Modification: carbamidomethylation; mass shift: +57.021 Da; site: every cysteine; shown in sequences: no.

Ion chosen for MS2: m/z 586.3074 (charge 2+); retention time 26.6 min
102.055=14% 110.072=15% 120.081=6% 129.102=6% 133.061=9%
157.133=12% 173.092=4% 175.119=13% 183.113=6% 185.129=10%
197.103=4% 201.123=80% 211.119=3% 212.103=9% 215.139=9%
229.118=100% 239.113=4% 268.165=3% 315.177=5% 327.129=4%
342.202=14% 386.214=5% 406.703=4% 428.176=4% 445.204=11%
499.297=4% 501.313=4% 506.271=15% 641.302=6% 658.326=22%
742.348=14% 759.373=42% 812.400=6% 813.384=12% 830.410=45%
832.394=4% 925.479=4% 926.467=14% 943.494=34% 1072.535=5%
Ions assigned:
b2 229.12
a2 201.12
y8 830.41
y7 759.37
y9 943.49
y6 658.33
Imm-E 102.06
y9-NH3 926.47
b3 342.20
y7-NH3 742.35
y8-NH3 813.38
internal LA-CO 157.13
y4 445.20
internal LA 185.13
y1 133.06
internal PN 212.10
y6-NH3 641.30
y8-H2O 812.40
internal TGR 315.18
y10 1072.54
internal ATGR 386.21
y8-H2O(2+) 406.70
internal AT 173.09
y4-NH3 428.18
y9-H2O 925.48
Top candidate: VELATGRPNTN (confident)
Chemical formula: C48H82N16O18
Calculated mass: 1170.5993 Da
Mass error: +0.8 ppm
Bond coverage: 7 of 10
Protein: Phycobilisome 7.8 kDa linker polypeptide, allophycocyanin-associated, core (apcC, P06114)
Location: 53-63
Protein's organism: Synechococcus sp.
Observed mass: 1170.600 Da
Order not shown by the fragments: G6-R7, P8-T10

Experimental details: The sample material stems from Synechococcus elongatus PCC 7942 = FACHB-805. Recorded for this sample: strain: PCC 7942; material: isolated thylakoid membranes; genotype: wild type; medium: BG11; treatment: growth light (40 µmol photons m-2 s-1); time: 14 days. Peptides were produced with trypsin as the protease. Instrument: Q Exactive.